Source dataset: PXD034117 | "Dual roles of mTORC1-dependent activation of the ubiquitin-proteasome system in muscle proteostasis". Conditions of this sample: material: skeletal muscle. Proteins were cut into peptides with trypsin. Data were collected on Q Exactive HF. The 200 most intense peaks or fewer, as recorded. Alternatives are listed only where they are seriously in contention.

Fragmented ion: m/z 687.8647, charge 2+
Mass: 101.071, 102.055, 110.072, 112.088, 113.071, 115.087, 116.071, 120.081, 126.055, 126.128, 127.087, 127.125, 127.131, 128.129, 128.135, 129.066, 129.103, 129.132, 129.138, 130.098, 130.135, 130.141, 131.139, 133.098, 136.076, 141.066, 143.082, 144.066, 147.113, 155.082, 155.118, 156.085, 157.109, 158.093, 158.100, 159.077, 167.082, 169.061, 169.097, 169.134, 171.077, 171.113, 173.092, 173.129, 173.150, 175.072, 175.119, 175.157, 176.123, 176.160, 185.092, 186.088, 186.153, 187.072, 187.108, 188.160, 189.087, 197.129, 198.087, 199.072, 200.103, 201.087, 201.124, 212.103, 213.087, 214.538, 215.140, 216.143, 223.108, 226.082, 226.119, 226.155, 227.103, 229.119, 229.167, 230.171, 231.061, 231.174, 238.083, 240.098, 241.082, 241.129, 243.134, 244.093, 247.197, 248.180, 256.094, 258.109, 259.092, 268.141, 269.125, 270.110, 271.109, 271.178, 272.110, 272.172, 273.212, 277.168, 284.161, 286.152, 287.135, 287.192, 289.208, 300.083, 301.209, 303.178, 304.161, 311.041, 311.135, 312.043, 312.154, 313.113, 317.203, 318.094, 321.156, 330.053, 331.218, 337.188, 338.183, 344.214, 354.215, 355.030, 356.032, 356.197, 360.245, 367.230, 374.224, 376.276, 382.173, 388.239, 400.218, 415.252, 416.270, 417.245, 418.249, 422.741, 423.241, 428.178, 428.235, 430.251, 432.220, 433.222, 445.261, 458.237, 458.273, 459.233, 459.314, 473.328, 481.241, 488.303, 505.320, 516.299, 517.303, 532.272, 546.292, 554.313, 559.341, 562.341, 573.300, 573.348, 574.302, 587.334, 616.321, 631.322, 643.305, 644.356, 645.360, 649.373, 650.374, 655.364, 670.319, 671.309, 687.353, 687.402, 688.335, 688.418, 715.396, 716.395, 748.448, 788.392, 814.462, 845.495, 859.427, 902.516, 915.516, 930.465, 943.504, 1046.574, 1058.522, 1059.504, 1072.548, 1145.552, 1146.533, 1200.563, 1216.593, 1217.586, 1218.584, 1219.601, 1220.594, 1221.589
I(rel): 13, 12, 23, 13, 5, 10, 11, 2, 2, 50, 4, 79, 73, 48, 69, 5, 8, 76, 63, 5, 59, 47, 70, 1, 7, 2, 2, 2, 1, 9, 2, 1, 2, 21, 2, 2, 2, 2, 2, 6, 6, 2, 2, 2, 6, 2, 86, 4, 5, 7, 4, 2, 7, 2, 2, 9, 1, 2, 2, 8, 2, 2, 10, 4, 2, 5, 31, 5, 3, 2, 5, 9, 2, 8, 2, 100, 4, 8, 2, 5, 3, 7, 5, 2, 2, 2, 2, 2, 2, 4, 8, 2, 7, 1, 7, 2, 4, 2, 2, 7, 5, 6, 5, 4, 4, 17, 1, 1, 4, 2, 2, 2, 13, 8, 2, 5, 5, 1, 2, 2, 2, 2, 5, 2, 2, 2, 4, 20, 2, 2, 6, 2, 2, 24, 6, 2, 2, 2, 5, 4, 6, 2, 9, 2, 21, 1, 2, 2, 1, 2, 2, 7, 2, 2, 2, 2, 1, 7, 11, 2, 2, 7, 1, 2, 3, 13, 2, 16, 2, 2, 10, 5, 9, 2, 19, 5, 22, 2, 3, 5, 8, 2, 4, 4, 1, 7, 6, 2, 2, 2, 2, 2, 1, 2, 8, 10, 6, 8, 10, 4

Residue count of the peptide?
Length: 11 residues.

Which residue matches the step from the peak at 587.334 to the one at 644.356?
That is a gap of 57.022, so it matches glycine (G) (residue mass 57.021).

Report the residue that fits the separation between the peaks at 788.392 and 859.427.
The residue mass of alanine (A) is 71.037, which matches the gap of 71.035.

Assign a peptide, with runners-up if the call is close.
[+229.1629]-SQAAGAVEEQR (confident, 99%)

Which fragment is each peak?
175.119 [y1 +R]; 303.178 [y2 +Q]; 432.220 [y3 +E]; 788.392 [y7]; 859.427 [y8 +A]; 930.465 [y9 +A]; 1058.522 [y10 +Q]; 317.203 [b1 +[+229.1629]-S]; 445.261 [b2 +Q]; 516.299 [b3 +A]; 587.334 [b4 +A]; 644.356 [b5 +G]; 715.396 [b6 +A]; 814.462 [b7 +V]; 943.504 [b8 +E]; 1072.548 [b9 +E]; 157.109 [y1-H2O]; 158.093 [y1-NH3]; 286.152 [y2-NH3]; 643.305 [y5-NH3]; 428.235 [b2-NH3]; 289.208 [a1]; 488.303 [a3]; 559.341 [a4]; 687.402 [a6]; 915.516 [a8]; 200.103 [internal AAG]; 101.071 [Imm-Q]; 102.055 [Imm-E]; 112.088 [Imm-R-NH3]; 230.171 [intact tag]; 126.128 [reporter]; 127.125 [reporter]; 127.131 [reporter]; 128.129 [reporter]; 128.135 [reporter]; 129.132 [reporter]; 129.138 [reporter]; 130.135 [reporter]; 130.141 [reporter]; 131.139 [reporter]; 176.123 [y1 isotope]; 231.174 [intact tag isotope]; 433.222 [y3 isotope]; 517.303 [b3 isotope]; 645.360 [b5 isotope]; 716.395 [b6 isotope]

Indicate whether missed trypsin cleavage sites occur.
It has none.

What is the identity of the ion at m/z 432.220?
m/z 432.220 is identified as y3, representing the last 3 residues (EQR), charge 1+.